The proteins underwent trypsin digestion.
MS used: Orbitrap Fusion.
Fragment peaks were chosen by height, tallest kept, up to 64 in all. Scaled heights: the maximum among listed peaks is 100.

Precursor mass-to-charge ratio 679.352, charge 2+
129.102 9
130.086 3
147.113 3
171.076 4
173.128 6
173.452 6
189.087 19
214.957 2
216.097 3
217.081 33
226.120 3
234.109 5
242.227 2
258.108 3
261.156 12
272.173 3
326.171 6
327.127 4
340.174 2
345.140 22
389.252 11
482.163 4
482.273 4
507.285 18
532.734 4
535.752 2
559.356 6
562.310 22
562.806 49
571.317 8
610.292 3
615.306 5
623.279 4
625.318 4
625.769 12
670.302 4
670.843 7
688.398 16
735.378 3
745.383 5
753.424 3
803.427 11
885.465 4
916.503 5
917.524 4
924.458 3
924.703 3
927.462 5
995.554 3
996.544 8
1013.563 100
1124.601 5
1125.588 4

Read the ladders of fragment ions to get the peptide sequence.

Precursor m/z 679.352 at 2+ works out to 1356.689 Da neutral mass.

y ladder, starting at 19.018 for water plus a proton, read from the C-terminus:
y1 147.113: +128.095 = K
y2 261.156: +114.043 = N
y3 389.252: +128.096 = K
y5 559.356: +170.104 = possibly A + V, or G + L/I
y6 688.398: +129.042 = E
y7 803.427: +115.029 = D
y8 916.503: +113.076 = L/I
y9 1013.563: +97.060 = P
Whole peptide (MH+) minus the last y ion: 344.13 = residues not identified by this step

From the N-terminus, the b series, with one proton (1.007) as its origin:
b2 217.081: +216.074 = possibly C + L/I, or D + T, or E + S
b3 345.140: +128.059 = Q
b? 670.302: +325.162 = residues not identified by this step

From these steps alone: <216.074>QPLDE<170.104>KNK. Any L could be I.

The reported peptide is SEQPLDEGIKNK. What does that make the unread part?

Gap 216.074 -> SE (216.075)
Gap 170.104 -> GI (170.106)
Peptide mass: 1356.689 Da (calculated).

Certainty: 0.99
Peak assignments: 129.102 is y(1)-H2O | 130.086 is y(1)-NH3 | 147.113 is y(1) | 189.087 is a(2) | 217.081 is b(2) | 226.120 is int(QP) | 258.108 is int(EQ) | 261.156 is y(2) | 326.171 is int(PLD) | 327.127 is b(3)-H2O | 345.140 is b(3) | 389.252 is y(3) | 507.285 is y(9)++ | 559.356 is y(5) | 562.310 is y(10)-H2O++ | 562.806 is y(10)-NH3++ | 571.317 is y(10)++ | 625.318 is int(PLDEGI) | 670.302 is b(6) | 670.843 is precursor-NH3++ | 688.398 is y(6) | 803.427 is y(7) | 916.503 is y(8) | 995.554 is y(9)-H2O | 996.544 is y(9)-NH3 | 1013.563 is y(9) | 1124.601 is y(10)-NH3